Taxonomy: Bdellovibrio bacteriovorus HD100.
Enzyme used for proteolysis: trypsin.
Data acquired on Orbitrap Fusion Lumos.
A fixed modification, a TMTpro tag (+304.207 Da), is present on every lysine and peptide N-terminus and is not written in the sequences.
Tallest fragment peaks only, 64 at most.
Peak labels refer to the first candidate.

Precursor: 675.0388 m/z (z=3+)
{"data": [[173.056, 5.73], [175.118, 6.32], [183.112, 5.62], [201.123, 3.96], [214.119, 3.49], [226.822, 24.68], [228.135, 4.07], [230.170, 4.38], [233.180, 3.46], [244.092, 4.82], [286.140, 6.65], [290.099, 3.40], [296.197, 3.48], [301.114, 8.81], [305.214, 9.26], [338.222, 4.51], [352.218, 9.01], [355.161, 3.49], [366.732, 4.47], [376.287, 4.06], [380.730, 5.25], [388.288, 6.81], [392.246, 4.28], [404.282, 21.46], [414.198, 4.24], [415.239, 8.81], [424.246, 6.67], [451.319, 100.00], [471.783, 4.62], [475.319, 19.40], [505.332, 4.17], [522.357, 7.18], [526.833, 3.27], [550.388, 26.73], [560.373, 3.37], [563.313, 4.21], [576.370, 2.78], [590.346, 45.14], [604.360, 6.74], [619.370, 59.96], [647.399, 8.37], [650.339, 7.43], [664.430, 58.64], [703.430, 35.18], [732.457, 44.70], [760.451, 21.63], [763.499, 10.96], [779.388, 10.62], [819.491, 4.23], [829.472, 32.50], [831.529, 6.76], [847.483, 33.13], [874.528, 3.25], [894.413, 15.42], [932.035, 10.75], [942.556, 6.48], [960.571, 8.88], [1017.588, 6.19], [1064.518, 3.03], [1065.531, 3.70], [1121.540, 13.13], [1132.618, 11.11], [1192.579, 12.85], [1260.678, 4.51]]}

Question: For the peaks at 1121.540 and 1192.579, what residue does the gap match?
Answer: The step is 71.039; alanine (A) has residue mass 71.037 and matches it.

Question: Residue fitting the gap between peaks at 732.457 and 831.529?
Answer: The residue mass of valine (V) is 99.068, which matches the gap of 99.072.

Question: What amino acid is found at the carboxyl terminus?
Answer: R, that is, arginine.

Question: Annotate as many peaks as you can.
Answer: 619.370 b3, 732.457 b4, 894.413 y8, 1121.540 y11, 1192.579 y12, 779.388 y7, 305.214 tag ion, 650.339 y6, 831.529 b5, 286.140 int(GLD), 942.556 b7-17, 175.118 y1, 392.246 b1, 563.313 y5, 505.332 b2, 228.135 int(VAG), 1064.518 y10

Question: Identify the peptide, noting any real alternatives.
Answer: SLNLVAGGLDESSSTIR (prob. 99%)

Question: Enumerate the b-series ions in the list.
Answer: b1, b2, b3, b4 and b5.

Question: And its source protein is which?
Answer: Chemotaxis protein (Bd0121, Q6MRG4), residues 215 to 231.